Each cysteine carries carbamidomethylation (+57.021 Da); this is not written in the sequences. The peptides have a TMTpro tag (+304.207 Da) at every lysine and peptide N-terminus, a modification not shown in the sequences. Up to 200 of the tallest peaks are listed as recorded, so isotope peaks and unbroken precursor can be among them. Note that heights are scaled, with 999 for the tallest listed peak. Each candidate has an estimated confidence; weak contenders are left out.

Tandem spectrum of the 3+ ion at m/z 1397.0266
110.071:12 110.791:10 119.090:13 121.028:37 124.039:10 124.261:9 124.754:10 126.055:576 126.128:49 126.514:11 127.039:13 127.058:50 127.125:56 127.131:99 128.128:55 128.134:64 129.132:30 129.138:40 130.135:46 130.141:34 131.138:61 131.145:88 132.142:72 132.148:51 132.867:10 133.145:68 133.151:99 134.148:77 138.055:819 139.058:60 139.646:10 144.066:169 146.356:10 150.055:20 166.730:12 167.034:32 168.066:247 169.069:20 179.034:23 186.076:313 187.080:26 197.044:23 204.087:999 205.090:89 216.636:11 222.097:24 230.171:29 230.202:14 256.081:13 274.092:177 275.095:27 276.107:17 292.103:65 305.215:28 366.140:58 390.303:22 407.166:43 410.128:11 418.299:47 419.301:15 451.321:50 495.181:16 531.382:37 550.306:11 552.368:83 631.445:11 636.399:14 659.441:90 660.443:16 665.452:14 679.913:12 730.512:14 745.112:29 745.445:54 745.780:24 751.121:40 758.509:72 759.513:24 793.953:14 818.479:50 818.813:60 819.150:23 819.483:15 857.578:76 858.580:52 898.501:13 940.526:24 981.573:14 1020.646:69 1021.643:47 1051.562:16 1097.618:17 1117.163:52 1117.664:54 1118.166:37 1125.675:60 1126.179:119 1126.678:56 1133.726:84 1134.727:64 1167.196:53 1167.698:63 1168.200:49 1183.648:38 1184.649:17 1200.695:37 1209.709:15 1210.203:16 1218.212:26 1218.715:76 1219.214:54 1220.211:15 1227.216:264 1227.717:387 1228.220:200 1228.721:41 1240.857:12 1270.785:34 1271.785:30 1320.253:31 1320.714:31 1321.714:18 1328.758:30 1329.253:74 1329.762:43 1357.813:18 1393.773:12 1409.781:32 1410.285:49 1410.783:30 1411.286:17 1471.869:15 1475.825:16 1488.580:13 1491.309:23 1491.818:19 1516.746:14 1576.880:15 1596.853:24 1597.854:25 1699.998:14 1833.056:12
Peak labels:
204.087: HexNAc oxonium
138.055: HexNAc fragment oxonium
1227.717: Y1²⁺ 13C
186.076: HexNAc-H2O oxonium
1227.216: Y1²⁺
168.066: HexNAc-2H2O oxonium
1228.220: Y1²⁺ 13C2
274.092: NeuAc-H2O oxonium
144.066: HexNAc fragment oxonium
1126.179: Y0²⁺ 13C
133.151: reporter
127.131: reporter
659.441: b3
205.090: HexNAc oxonium 13C
131.145: reporter
1133.726: b7
552.368: y2
134.148: reporter
857.578: b5
1329.253: Y2²⁺ 13C
132.142: reporter
758.509: b4
1020.646: b6
133.145: reporter
292.103: NeuAc oxonium
128.134: reporter
1134.727: b7 13C
131.138: reporter
1125.675: Y0²⁺
139.058: HexNAc fragment oxonium 13C
818.813: Y1³⁺ 13C
366.140: HexHexNAc oxonium
127.125: reporter
1126.678: Y0²⁺ 13C2
128.128: reporter
858.580: b5 13C
132.148: reporter
451.321: y1
818.479: Y1³⁺
126.128: reporter
1410.285: Y3²⁺ 13C
1021.643: b6 13C
418.299: b1
130.135: reporter
1329.762: Y2²⁺ 13C2
1228.721: Y1²⁺ 13C3
129.138: reporter
531.382: b2
1270.785: b8
130.141: reporter
1409.781: Y3²⁺
129.132: reporter
1410.783: Y3²⁺ 13C2
1328.758: Y2²⁺
1271.785: b8 13C
305.215: tag ion
275.095: NeuAc-H2O oxonium 13C
187.080: HexNAc-H2O oxonium 13C
759.513: b4 13C
819.150: Y1³⁺ 13C2
390.303: a1
169.069: HexNAc-2H2O oxonium 13C
1357.813: b9
1411.286: Y3²⁺ 13C3
660.443: b3 13C
1475.825: y10-NH3
419.301: b1 13C
819.483: Y1³⁺ 13C3
1471.869: b10
730.512: a4
665.452: y3
1393.773: y9
1833.056: y13
110.071: imm(H)
631.445: a3
Ranking:
- LLQVVYLHSNNITK, glycosylated (about 1939 Da of glycan, composition uncertain) [good, 90%]
Measured neutral mass: 4188.058 Da

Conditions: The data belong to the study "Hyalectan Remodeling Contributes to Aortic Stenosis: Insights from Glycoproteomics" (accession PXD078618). The sample originates from Homo sapiens. Sample conditions: material: aortic valve leaflet; extract: guanidine HCl extract, glycopeptide enriched (HILIC-Z); multiplexed groups: control valve, noncalcified and calcified regions of diseased valve, pooled reference. Digested with trypsin. Instrument used: Orbitrap Ascend. Fragmentation used: HCD.